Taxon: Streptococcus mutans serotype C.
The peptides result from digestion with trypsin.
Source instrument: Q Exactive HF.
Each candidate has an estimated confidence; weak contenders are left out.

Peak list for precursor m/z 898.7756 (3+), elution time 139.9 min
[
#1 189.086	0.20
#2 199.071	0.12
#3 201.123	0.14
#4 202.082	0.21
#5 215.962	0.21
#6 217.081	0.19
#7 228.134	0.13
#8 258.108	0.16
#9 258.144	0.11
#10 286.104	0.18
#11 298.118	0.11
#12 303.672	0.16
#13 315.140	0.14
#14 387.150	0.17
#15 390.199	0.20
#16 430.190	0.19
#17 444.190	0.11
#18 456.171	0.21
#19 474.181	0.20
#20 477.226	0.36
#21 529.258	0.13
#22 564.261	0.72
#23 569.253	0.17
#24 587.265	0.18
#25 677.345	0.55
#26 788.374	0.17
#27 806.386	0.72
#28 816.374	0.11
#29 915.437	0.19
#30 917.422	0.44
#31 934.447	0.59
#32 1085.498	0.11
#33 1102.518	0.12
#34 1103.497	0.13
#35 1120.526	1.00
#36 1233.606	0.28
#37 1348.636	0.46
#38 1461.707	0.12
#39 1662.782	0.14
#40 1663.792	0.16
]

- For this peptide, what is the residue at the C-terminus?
  Lysine (K)

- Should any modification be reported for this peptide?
  None.

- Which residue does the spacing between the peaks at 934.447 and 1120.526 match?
  The match is tryptophan (W): gap 186.079, residue mass 186.079.

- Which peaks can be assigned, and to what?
  a2 at 189.086, b2-H2O at 199.071, int. SI at 201.123, int. SN at 202.082, b2 at 217.081, int. NL at 228.134, int. QE at 258.108, y2-H2O at 258.144, b3-H2O at 286.104, b4-H2O at 387.150, y3 at 390.199, int. SNLD at 430.190, int. WQE at 444.190, b5-H2O at 474.181, y4 at 477.226, y5 at 564.261, b6-H2O at 587.265, y6 at 677.345, y13++ at 788.374, y7 at 806.386, b8-H2O at 816.374, b9-H2O at 915.437, y8-NH3 at 917.422, y8 at 934.447, b11-NH3 at 1102.518, y9-NH3 at 1103.497, y9 at 1120.526, b12 at 1233.606, y11 at 1348.636, b14 at 1461.707, y14 at 1662.782, y14 isotope at 1663.792

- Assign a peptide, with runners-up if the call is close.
  DTSTSIQTVVSNLDIWQELSSNEK (very high)

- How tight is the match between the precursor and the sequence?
  The calculated value is m/z 898.7750, and the resulting error is +0.7 ppm.